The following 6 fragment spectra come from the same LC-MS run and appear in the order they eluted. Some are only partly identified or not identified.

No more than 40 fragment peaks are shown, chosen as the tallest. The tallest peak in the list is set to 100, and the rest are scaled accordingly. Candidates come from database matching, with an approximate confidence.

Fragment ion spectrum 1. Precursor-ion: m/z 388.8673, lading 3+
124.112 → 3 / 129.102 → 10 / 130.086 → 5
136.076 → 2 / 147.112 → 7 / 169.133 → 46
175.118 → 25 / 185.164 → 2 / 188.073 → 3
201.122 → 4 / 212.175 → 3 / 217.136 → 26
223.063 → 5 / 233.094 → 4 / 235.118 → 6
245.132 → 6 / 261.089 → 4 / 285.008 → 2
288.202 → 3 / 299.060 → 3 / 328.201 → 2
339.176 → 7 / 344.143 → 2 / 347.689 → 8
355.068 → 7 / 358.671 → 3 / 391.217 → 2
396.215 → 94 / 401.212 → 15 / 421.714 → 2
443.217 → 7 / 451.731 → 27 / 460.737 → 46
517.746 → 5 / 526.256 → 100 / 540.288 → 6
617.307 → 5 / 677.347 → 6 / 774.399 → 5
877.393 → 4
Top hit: LMEPHRPER
Confidence in the match: confident
Next best: none found
Molecular formula: C49H81N17O14S; Precursor mass error: -5.9 ppm; Matched intensity: 75%; Residues whose order the peaks leave open: H5-R6, P7-E8
Fragment annotation: 175.118: y_1; 401.212: y_3; 347.689: y_5^2; 396.215: y_6^2; 460.737: y_7^2; 526.256: y_8^2; 245.132: b_2; 540.288: y_4-NH3; 677.347: y_5-NH3; 339.176: y_5-NH3^2; 774.399: y_6-NH3; 451.731: y_7-H2O^2; 517.746: y_8-NH3^2; 217.136: a_2; 233.094: int ME-CO; 235.118: int PH; 261.089: int ME; 391.217: int PHR

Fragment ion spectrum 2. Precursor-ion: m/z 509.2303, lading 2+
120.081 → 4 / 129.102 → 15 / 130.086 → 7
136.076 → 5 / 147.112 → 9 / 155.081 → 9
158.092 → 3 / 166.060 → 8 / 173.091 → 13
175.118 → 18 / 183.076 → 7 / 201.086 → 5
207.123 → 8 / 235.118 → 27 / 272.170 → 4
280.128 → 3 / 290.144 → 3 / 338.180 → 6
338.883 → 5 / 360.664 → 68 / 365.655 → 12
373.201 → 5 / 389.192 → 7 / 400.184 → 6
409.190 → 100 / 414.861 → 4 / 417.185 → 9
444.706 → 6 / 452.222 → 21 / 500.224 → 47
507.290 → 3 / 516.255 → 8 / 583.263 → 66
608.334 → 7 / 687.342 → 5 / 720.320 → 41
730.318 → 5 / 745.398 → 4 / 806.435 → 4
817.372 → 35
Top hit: EAPHMNYR
Confidence in the match: confident
Next best: none found
Molecular formula: C43H64N14O13S; Precursor mass error: -3.7 ppm; Matched intensity: 78%; Residues whose order the peaks leave open: none
Fragment annotation: 175.118: y_1; 338.180: y_2; 452.222: y_3; 583.263: y_4; 720.320: y_5; 360.664: y_5^2; 817.372: y_6; 409.190: y_6^2; 444.706: y_7^2; 201.086: b_2; 158.092: y_1-NH3; 183.076: b_2-H2O; 280.128: b_3-H2O; 417.185: b_4-H2O; 173.091: a_2; 500.224: precursor-H2O^2; 207.123: int PH-CO; 235.118: int PH; 136.076: imm. Y

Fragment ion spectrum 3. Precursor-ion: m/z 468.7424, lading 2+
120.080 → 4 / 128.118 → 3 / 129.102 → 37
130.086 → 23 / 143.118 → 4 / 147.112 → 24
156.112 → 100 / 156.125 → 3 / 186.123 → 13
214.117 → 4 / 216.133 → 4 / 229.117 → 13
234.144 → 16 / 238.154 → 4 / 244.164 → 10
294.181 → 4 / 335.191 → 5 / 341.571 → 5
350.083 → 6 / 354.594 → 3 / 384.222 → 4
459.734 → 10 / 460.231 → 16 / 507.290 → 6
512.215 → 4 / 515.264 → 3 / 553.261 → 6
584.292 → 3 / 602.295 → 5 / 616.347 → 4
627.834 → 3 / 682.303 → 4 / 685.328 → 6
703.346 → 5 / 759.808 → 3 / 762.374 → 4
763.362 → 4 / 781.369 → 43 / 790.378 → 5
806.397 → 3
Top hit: [+42.0106]-IVEMSTSK
Confidence in the match: probable
Next best: none found
Molecular formula: C39H69N9O15S; Precursor mass error: +7.3 ppm; Matched intensity: 49%; Residues whose order the peaks leave open: M4-S5
Fragment annotation: 147.112: y_1; 234.144: y_2; 335.191: y_3; 553.261: y_5; 682.303: y_6; 781.369: y_7; 129.102: y_1-H2O; 130.086: y_1-NH3; 216.133: y_2-H2O; 763.362: y_7-H2O; 685.328: b_6-H2O; 459.734: precursor-H2O^2; 460.231: precursor-NH3^2; 229.117: int VE

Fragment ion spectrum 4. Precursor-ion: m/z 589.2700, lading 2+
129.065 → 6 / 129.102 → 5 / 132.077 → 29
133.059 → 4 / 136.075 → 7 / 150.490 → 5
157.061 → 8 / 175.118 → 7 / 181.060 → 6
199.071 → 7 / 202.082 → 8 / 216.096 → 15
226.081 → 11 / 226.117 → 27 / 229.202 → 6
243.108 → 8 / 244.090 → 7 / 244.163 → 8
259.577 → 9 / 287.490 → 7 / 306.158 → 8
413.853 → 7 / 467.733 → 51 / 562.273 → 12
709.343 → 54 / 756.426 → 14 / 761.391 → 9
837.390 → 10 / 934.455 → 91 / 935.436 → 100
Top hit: N[+0.9840]QPQFQQMR
Confidence in the match: possible
Next best: NQ[+0.9840]PQFQQMR (possible)
Fragment annotation (best match): 175.118: y_1; 306.158: y_2; 562.273: y_4; 709.343: y_5; 837.390: y_6; 934.455: y_7; 467.733: y_7^2; 244.090: b_2; 226.081: b_2-H2O; 216.096: a_2; 226.117: int QP

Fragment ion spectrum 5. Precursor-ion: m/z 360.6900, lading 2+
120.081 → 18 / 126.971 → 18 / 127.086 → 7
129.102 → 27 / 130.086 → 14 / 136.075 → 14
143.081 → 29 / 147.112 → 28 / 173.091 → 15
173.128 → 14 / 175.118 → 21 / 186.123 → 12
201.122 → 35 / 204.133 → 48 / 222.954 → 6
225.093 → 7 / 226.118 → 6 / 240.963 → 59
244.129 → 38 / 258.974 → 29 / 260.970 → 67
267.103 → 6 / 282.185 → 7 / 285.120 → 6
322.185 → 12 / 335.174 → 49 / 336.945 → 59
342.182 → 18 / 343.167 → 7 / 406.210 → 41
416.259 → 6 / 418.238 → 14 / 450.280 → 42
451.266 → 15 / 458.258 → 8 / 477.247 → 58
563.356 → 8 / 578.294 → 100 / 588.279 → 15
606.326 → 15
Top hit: [+43.0058]-VTAAMGK
Confidence in the match: probable
Next best: none found
Molecular formula: C29H53N9O10S; Precursor mass error: +2.5 ppm; Matched intensity: 47%; Residues whose order the peaks leave open: none
Fragment annotation: 147.112: y_1; 204.133: y_2; 335.174: y_3; 406.210: y_4; 477.247: y_5; 578.294: y_6; 143.081: b_1; 244.129: b_2; 129.102: y_1-H2O; 130.086: y_1-NH3; 186.123: y_2-H2O; 226.118: b_2-H2O; 173.091: int TA

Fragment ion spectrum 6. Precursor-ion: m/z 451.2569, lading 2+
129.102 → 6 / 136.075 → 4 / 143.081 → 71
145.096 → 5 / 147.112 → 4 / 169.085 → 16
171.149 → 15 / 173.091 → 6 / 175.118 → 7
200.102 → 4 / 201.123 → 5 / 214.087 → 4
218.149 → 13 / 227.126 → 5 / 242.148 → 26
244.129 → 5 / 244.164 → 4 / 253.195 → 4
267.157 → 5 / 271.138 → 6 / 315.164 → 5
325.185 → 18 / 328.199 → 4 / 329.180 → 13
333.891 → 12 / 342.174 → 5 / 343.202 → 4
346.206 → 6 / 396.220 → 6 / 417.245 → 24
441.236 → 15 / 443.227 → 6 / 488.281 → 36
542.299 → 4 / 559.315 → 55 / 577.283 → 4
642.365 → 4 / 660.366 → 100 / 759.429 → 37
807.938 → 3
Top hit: [+43.0058]-VVTAAAQAK
Confidence in the match: confident
Next best: none found
Molecular formula: C38H68N12O13; Precursor mass error: -4.0 ppm; Matched intensity: 81%; Residues whose order the peaks leave open: none
Fragment annotation: 147.112: y_1; 218.149: y_2; 346.206: y_3; 417.245: y_4; 488.281: y_5; 559.315: y_6; 660.366: y_7; 759.429: y_8; 143.081: b_1; 242.148: b_2; 129.102: y_1-H2O; 201.123: y_2-NH3; 328.199: y_3-H2O; 329.180: y_3-NH3; 542.299: y_6-NH3; 325.185: b_3-H2O; 396.220: b_4-H2O; 145.096: int TA-CO; 173.091: int TA; 200.102: int AQ; 244.129: int TAA; 271.138: int AAQ; 315.164: int TAAA; 342.174: int AAAQ

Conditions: This one is from Homo sapiens. Conditions of this sample: run type: fraction series; strain: HEK293; material: cells; dose: 1 mg peptide; fraction: 05. Proteolysis was carried out with trypsin. The experiment used HCD for fragmentation.